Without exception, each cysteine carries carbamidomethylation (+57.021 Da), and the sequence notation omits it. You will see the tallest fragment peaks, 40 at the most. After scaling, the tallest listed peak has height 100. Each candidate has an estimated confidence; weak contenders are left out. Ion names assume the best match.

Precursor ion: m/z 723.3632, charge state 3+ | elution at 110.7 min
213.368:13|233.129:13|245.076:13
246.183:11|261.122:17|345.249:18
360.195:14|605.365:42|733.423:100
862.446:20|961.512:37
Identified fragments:
* 246.183 = y2 +VK
* 345.249 = y3 +V
* 605.365 = y5 +PY
* 733.423 = y7 +GA
* 233.129 = int PY-CO
* 245.076 = int DE
* 261.122 = int PY
Hits:
- AATTAEVESAFDELGAPYVVK: 60%
- other: 40%

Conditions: Sample species: Microbacterium sp. Experimental condition: strain: Viu2A. Protease: trypsin. What were the spectra measured on? Q Exactive HF.